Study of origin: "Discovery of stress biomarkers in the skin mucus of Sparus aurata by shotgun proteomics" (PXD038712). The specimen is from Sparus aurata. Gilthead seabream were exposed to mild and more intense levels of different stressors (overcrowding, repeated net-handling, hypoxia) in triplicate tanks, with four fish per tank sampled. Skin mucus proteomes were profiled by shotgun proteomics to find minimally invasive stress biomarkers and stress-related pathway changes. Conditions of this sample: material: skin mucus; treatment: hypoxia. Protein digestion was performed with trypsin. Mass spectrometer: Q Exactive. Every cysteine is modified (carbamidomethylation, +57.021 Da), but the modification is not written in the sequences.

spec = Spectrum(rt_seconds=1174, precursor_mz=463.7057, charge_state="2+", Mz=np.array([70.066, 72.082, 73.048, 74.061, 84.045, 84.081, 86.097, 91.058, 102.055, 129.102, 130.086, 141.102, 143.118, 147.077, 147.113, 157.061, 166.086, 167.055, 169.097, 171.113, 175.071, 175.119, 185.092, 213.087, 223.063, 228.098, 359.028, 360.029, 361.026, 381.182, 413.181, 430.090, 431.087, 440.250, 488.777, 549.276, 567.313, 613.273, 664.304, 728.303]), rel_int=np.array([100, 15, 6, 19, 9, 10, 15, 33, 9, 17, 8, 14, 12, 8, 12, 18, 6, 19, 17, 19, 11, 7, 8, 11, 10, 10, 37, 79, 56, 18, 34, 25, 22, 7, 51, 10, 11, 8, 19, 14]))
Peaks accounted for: 70.07 -> immonium P, 74.06 -> a1, 84.05 -> immonium Q-NH3, 171.11 -> a2, 175.12 -> y1, 381.18 -> y6-CH4SO^2, 413.18 -> y6^2, 549.28 -> y4-CH4SO, 613.27 -> y4, 664.30 -> y5-CH4SO, 728.30 -> y5
Top candidate: TPDYQM[+15.9949]R
Probability correct: 0.99
Mods: oxidation on M6
Calculated mass: 925.3964 Da
Error: +0.5 ppm
Backbone bonds with an ion: 4 of 6
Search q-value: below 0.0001
Source protein: Occludin a (OCLN, A0A671TRS2)
Residues: 467-473
Order not fixed by the main ion series: Y4-M6